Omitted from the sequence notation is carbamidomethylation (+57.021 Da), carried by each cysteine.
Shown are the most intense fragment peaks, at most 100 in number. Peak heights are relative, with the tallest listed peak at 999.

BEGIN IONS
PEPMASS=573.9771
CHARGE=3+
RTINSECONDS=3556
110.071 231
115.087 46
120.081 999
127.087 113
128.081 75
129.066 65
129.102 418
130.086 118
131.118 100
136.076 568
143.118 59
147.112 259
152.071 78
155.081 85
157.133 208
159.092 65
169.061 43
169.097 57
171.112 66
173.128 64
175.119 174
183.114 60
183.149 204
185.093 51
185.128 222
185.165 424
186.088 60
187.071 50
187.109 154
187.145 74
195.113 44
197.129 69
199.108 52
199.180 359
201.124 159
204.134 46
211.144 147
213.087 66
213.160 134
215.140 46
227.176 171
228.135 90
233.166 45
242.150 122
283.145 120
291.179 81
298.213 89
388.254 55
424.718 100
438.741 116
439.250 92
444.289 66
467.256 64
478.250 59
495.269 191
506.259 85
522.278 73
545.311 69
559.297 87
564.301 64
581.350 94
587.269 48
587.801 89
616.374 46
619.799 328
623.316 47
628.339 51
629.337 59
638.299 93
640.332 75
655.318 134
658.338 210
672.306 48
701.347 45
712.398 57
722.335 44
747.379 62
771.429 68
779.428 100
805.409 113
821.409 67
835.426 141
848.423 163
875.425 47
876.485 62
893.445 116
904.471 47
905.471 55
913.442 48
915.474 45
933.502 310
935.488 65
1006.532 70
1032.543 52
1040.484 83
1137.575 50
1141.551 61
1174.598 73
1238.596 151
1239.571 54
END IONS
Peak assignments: y1+ +K 147.11; y8+ 1040.48; y10+ +PT 1238.60; y10++ 619.80; y11++ +A 655.32; y13++ +AL 747.38; b2+ +IL 227.18; b3+ +A 298.21; y1-H2O+ 129.10; y1-NH3+ 130.09; y3-NH3++ 195.11; y10-CH4SO+ 1174.60; y10-CH4SO++ 587.80; y11-CH4SO++ 623.32; a2+ 199.18; immonium F 120.08
ID: ILALAPTFEM[+15.9949]NPMKK (prob. 0.65); ILALAPTFEMNPM[+15.9949]KK (prob. 0.35)
The peaks do not settle the modification site.
Observed mass: 1718.909 Da

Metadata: Organisms in this study: Homo sapiens and Mus musculus. Recorded for this sample: strain: C57BL/6; material: cerebellum; genotype: wild type; extract: whole tissue lysate (8 M urea); method: Orbitrap Exploris 480. The digestion used trypsin. The spectra were recorded with HCD fragmentation.